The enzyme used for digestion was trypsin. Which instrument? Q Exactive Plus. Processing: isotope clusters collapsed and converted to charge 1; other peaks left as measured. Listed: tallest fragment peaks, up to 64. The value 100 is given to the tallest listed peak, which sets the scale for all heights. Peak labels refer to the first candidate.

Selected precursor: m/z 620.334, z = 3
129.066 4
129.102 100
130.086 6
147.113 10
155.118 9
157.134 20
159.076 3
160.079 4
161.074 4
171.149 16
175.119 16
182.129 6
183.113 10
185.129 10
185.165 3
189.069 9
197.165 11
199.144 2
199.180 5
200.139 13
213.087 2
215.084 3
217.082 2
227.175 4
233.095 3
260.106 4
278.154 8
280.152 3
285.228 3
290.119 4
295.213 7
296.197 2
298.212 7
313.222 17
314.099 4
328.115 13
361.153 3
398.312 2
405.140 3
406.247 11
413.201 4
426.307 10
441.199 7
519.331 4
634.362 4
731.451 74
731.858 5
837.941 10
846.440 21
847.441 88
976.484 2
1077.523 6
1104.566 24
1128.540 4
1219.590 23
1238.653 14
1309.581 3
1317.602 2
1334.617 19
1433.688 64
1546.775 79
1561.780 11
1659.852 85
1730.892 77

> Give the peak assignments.
175.119: y1
731.451: y6
1104.566: y9
1219.590: y10
1334.617: y11
1433.688: y12
1546.775: y13
1659.852: y14
1730.892: y15
200.139: b2
313.222: b3
426.307: b4
1128.540: b10
1317.602: y11-NH3
182.129: b2-H2O
183.113: b2-NH3
295.213: b3-H2O
296.197: b3-NH3
285.228: a3
398.312: a4
157.134: AI-CO internal
185.129: AI internal
199.180: II-CO internal
227.175: II internal
298.212: AII internal

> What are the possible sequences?
1. KAIIVDDEEDIRSSIR (almost certain)

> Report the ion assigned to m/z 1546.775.
m/z 1546.775 = y13; the last 13 residues (IVDDEEDIRSSIR), charge 1+.

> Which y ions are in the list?
y1, y6, y9, y10, y11, y12, y13, y14 and y15.

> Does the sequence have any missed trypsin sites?
2, on the C-terminal side of K1 and R12.

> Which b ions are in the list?
b2, b3, b4 and b10.